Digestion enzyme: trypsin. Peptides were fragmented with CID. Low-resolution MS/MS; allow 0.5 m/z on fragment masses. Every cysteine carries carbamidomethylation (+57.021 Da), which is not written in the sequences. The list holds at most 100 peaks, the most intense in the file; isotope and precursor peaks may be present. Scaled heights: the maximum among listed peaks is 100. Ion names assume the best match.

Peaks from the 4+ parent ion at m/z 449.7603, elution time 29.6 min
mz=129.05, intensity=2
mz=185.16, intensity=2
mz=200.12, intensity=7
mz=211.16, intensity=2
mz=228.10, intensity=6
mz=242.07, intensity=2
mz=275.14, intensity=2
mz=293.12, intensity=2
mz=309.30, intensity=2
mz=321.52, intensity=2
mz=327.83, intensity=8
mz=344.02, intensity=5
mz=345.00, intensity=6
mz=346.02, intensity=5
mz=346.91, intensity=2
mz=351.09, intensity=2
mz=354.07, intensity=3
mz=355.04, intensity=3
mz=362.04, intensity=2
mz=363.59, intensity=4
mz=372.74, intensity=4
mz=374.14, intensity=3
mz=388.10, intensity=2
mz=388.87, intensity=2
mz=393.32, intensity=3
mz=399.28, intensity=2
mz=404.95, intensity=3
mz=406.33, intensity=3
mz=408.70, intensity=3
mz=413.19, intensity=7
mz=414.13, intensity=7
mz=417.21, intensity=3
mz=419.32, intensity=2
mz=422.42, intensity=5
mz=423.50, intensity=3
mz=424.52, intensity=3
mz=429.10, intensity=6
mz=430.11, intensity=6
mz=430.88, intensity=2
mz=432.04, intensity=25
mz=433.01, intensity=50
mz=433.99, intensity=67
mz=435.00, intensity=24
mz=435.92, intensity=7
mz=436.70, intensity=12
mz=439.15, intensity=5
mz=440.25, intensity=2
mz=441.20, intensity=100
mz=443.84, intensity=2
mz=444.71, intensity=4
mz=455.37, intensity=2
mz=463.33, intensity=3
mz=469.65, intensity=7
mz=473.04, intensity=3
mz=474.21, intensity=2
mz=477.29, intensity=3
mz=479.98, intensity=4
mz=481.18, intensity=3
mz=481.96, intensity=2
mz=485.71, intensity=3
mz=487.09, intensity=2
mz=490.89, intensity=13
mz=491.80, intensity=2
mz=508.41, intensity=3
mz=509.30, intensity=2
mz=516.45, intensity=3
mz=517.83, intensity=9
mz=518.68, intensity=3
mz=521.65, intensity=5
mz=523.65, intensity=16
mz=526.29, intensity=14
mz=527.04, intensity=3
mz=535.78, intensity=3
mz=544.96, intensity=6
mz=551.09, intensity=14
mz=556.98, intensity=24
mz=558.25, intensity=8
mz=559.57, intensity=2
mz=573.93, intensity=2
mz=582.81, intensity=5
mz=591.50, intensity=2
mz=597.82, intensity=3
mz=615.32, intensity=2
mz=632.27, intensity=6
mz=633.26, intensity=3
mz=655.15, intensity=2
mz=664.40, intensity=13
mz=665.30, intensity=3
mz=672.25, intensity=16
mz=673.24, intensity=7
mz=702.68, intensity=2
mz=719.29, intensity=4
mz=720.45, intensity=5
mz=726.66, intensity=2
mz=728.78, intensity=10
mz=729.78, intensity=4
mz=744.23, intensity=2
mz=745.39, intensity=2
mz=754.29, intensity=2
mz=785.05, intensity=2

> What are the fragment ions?
556.98	y15+++
523.65	y14+++
526.29	y10++
490.89	y9++
664.40	y12++
728.78	y13++
228.10	b2
745.39	b6

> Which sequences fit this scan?
1. KVIQYLAHVASSHKSK, secure

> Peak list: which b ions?
b2 and b6.

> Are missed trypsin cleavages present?
n = 2; after K1 and K14.

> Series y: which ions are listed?
y9, y10, y12, y13, y14 and y15.

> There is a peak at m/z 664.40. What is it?
That peak, m/z 664.40, is y12++: the last 12 residues (YLAHVASSHKSK), charge 2+.